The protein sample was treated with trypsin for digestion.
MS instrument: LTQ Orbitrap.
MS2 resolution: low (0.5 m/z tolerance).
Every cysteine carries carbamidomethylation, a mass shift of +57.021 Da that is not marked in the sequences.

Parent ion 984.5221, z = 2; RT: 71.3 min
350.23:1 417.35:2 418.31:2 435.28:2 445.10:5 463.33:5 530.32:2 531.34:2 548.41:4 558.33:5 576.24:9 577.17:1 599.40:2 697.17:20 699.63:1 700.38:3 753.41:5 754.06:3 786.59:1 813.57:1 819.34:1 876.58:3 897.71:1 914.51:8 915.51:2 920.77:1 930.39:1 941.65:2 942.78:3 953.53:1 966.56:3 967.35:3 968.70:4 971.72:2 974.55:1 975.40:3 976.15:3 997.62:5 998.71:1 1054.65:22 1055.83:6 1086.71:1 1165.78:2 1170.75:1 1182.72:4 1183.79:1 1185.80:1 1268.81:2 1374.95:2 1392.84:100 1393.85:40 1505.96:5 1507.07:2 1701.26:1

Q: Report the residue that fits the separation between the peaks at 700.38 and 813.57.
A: The spacing of 113.19 matches leucine or isoleucine (L/I), whose residue mass is 113.08.

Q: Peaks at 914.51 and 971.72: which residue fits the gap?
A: Taking the difference yields 57.21, in agreement with glycine (G), residue mass 57.02.

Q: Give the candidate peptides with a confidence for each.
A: EGYIIPLQGPSLTTTESR[+6.0201]
Chance of being right: 0.99

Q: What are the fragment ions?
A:
599.40  y5
700.38  y6
813.57  y7
997.62  y9
1054.65  y10
1182.72  y11
1392.84  y13
697.17  y13++
1505.96  y14
753.41  y14++
350.23  b3
463.33  b4
576.24  b5
914.51  b8
971.72  b9
1268.81  b12
558.33  b5-H2O
548.41  a5
577.17  b5 isotope
915.51  b8 isotope
998.71  y9 isotope
1055.83  y10 isotope
1183.79  y11 isotope
1393.85  y13 isotope
1507.07  y14 isotope

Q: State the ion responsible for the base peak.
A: The peak at m/z 1392.84 is the ion y13, which here means the last 13 residues (PLQGPSLTTTESR), charge 1+.

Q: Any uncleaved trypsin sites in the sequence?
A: Missed sites: 0.